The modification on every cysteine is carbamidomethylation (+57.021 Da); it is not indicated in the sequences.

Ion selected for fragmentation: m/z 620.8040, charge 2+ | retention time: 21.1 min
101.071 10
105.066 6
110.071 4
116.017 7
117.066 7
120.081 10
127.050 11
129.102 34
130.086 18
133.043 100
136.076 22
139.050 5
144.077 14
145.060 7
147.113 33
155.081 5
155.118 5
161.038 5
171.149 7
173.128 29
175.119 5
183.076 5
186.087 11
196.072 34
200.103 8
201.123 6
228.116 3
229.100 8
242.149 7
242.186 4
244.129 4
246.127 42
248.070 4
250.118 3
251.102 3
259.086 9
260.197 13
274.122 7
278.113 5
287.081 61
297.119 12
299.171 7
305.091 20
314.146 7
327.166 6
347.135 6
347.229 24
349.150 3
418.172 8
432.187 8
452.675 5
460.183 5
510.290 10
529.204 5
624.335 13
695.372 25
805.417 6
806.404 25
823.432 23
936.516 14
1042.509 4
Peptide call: GSCIQANYSLK
Confidence in the match: almost certain, 99%
Close rivals: none close
Chemical formula: C52H85N15O18S
Calculated mass: 1239.5918 Da
Cleavages seen: 9 of 10
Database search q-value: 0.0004
Neutral mass: 1239.593 Da
Order taken from the database: G1-S2
What each peak is: 101.071: imm. Q, 117.066: a2, 127.050: b2-H2O, 129.102: y1-H2O, 130.086: y1-NH3, 133.043: imm. C(cam), 136.076: imm. Y, 145.060: b2, 147.113: y1, 173.128: SL-CO internal, 186.087: AN internal, 200.103: QA internal, 201.123: SL internal, 242.149: IQ internal, 242.186: y2-H2O, 246.127: CI-CO internal, 248.070: SC internal, 250.118: NY-CO internal, 251.102: YS internal, 260.197: y2, 274.122: CI internal, 278.113: NY internal, 287.081: b3-H2O, 305.091: b3, 314.146: QAN internal, 347.229: y3, 349.150: ANY internal, 418.172: b4, 510.290: y4, 529.204: b5-NH3, 624.335: y5, 695.372: y6, 805.417: y7-H2O, 806.404: y7-NH3, 823.432: y7, 936.516: y8

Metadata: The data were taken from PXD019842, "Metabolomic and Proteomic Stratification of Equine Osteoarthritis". The sample comes from Equus caballus. Conditions of this sample: material: synovial fluid; extract: ProteoMiner depleted. Proteins were subjected to digestion with trypsin. Mass spectrometer used: Q Exactive.